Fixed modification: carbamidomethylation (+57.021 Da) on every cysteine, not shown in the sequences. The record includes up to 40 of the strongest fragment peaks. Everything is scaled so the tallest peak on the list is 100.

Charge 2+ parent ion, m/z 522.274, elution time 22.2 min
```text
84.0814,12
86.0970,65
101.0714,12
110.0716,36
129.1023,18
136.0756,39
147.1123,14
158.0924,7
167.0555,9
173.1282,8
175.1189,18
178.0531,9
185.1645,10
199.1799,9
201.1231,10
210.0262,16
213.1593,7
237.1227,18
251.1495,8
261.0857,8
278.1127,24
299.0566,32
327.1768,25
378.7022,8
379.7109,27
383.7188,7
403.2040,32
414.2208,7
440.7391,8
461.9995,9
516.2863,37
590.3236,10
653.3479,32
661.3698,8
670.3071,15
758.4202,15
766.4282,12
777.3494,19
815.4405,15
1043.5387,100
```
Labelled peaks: 175.1189 y1 +R, 403.2040 y4 +GGN, 516.2863 y5 +L, 653.3479 y6 +H, 327.1768 y6^2, 766.4282 y7 +L, 383.7188 y7^2, 440.7391 y8^2 +N, 278.1127 b2 +YN, 158.0924 y1-17, 261.0857 b2-17, 1043.5387 p, 251.1495 internal LH, 86.0970 imm(L/I), 110.0716 imm(H), 136.0756 imm(Y)
ID: YNLHLGGNR
Certainty: confident
Next best: none
Modified residues: none; Molecular formula: C45H70N16O13; Calculated mass: 1042.5308 Da; Explained intensity: 59%; Cleavages seen: 6 of 8; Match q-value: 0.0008; Order not fixed by the main ion series: G6-N8

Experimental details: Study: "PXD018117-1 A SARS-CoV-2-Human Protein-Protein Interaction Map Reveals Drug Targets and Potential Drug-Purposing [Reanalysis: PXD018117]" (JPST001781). Affinity-purification mass spectrometry was used to map physical interactions between 26 SARS-CoV-2 proteins, used as baits, and human host proteins in cultured human cells, to find druggable host factors. Digestion protease: trypsin. Recorded on Q Exactive Plus.